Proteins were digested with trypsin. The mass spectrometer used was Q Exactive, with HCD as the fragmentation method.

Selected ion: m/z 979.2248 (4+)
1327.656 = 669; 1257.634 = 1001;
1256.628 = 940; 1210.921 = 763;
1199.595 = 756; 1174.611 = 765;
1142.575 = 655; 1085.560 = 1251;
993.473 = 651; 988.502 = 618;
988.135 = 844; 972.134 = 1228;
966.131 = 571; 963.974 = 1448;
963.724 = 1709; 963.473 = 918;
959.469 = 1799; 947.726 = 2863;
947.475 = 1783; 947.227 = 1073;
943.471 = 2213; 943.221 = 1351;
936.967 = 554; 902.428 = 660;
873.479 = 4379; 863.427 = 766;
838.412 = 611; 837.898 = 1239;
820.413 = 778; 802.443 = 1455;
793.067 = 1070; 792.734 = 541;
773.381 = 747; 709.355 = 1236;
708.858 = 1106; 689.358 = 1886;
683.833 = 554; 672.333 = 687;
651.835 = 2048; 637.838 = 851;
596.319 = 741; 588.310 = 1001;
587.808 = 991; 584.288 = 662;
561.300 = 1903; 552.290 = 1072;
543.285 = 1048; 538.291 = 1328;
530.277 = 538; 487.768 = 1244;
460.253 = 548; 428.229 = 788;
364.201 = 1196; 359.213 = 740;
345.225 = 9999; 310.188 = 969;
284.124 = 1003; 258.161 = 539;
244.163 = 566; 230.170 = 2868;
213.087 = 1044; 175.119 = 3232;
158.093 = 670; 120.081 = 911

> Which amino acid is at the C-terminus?
R, that is, arginine.

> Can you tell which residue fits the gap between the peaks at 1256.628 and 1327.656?
Between the peaks lies a gap of 71.028, matching alanine (A), for which the residue mass is 71.037.

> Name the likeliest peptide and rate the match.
{"(tmt)-ERM(ox)EQFTAQNEEEK(tmt)TGGM(ox)AGGGPDALQTDGLR": 0.99}

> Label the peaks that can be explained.
imm. F	120.081
y1-NH3+	158.093
y1+	175.119
int PD	213.087
cleaved tag	230.170
b2++	258.161
int PDA	284.124
y3+	345.225
b1+	359.213
y4+	460.253
y10++	543.285
y5+	561.300
b7++	584.288
y6-NH3+	672.333
b9++	683.833
y6+	689.358
b4-H2O+	773.381
y7+	802.443
y8+	873.479
b5-NH3+	902.428
y9+	988.502
y10+	1085.560
y11+	1142.575
b8-CH4SO+	1174.611
y12+	1199.595
y13+	1256.628
y13+ isotope	1257.634
y14+	1327.656

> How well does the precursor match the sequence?
Calculated m/z: 979.2229; error: +2.0 ppm.

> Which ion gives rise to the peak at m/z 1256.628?
The signal at m/z 1256.628 corresponds to y13+, namely the last 13 residues (GGGPDALQTDGLR), charge 1+.

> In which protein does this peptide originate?
Synaptopodin-2 (Synpo2, Q91YE8), residues 493 to 524.

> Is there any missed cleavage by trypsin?
Yes: after R2 and K14 (2 in all).